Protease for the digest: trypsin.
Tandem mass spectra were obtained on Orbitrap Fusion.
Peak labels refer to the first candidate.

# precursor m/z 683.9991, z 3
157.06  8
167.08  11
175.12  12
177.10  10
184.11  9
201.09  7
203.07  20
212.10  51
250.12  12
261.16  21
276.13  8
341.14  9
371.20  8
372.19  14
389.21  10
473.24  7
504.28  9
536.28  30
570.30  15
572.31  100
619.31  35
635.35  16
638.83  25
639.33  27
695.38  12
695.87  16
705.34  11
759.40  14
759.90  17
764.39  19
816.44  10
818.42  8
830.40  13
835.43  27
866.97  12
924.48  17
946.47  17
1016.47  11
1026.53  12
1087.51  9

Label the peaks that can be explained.
619.31 (b5); 536.28 (y4); 835.43 (y7); 261.16 (y2); 764.39 (y6); 635.35 (y5); 372.19 (y3-NH3); 830.40 (b7); 1016.47 (b9); 389.21 (y3); 341.14 (PNE internal); 1087.51 (b10); 504.28 (b4); 371.20 (y3-H2O); 473.24 (y8-H2O²⁺)

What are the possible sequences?
KFDIDPNEGAQAEVFQNK (high)

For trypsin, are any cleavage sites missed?
No cut occurred after K1, so the count is 1.

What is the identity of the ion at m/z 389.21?
m/z 389.21 is y3: the last 3 residues (QNK), charge 1+.